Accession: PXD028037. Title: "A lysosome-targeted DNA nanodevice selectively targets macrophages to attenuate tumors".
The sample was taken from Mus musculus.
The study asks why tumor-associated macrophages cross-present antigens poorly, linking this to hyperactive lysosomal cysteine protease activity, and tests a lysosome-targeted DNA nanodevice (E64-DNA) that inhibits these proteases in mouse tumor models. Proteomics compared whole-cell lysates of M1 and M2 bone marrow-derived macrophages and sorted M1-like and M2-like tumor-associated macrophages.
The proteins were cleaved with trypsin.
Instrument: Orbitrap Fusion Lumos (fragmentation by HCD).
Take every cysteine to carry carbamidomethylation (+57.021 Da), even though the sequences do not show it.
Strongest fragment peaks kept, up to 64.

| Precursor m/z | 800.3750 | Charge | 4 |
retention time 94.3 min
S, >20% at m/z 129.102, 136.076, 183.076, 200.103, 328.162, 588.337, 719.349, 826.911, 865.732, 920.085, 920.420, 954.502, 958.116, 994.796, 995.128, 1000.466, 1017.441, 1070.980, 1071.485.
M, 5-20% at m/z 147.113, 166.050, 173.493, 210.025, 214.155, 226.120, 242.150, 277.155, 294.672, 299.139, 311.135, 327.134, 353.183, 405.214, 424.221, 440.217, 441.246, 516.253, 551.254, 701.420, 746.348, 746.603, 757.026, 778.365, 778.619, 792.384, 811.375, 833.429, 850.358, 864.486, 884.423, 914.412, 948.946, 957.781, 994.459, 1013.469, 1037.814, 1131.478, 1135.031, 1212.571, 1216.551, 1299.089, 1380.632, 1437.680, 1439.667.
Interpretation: AQQLYYYKDEEDSKPQGCMYLPGSTVK (confidence 99%)
Modifications: only the fixed ones
Molecular formula: C141H212N34O47S2
Calculated monoisotopic mass: 3197.4686 Da
Precursor error: +0.7 ppm
Intensity explained: 73%
Precursor neutral mass: 3197.471 Da
Explained peaks: 129.102 [y1-H2O] | 136.076 [immonium Y] | 147.113 [y1] | 183.076 [b2-NH3] | 200.103 [b2] | 214.155 [QL-CO internal] | 226.120 [PQ internal] | 242.150 [QL internal] | 277.155 [LY internal] | 294.672 [y6++] | 299.139 [YY-CO internal] | 311.135 [b3-NH3] | 327.134 [YY internal] | 328.162 [b3] | 405.214 [QLY internal] | 424.221 [b4-NH3] | 440.217 [LYY internal] | 441.246 [b4] | 588.337 [y6] | 701.420 [y7] | 719.349 [y13++] | 757.026 [y20+++] | 811.375 [y21+++] | 826.911 [y15++] | 864.486 [y8] | 865.732 [y22+++] | 884.423 [y16++] | 920.085 [y23+++] | 920.420 [y23+++ 13C] | 948.946 [y17++] | 957.781 [y24+++] | 958.116 [y24+++ 13C] | 1000.466 [y25+++] | 1013.469 [y18++] | 1070.980 [y19++] | 1071.485 [y19++ 13C] | 1135.031 [y20++] | 1212.571 [y11] | 1216.551 [y21++] | 1437.680 [y13]